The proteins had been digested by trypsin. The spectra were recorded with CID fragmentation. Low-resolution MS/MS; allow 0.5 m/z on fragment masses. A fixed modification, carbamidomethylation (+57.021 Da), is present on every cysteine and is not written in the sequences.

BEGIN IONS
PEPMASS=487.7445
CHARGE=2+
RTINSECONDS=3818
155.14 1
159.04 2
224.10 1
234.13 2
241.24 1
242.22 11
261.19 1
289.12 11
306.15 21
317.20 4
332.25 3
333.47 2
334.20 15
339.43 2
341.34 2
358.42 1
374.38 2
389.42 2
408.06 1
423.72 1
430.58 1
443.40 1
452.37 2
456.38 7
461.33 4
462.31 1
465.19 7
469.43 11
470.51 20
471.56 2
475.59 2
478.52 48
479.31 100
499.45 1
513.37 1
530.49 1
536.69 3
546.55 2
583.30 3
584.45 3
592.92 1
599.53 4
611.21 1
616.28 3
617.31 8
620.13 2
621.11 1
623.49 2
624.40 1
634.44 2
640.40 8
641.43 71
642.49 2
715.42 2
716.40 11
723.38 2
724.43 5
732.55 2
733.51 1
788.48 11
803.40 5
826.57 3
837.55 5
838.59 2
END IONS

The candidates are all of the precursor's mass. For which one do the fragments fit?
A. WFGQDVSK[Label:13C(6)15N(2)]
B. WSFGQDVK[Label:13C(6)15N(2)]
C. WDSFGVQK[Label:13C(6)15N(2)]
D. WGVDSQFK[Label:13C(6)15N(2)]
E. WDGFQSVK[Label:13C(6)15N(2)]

WFGQDVSK[Label:13C(6)15N(2)], labeled A. Match counts for b and y ions: 10 for A, 3 for B, 5 for C, 3 for D and 6 for E.

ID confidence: 99%
Peak annotations: [(242.22, "y2"), (341.34, "y3"), (456.38, "y4"), (641.43, "y6"), (788.48, "y7"), (334.20, "b2"), (634.44, "b5"), (616.28, "b5-H2O"), (617.31, "b5-NH3"), (716.40, "b6-NH3"), (803.40, "b7-NH3"), (306.15, "a2"), (478.52, "prec-H2O++"), (642.49, "y6 isotope")]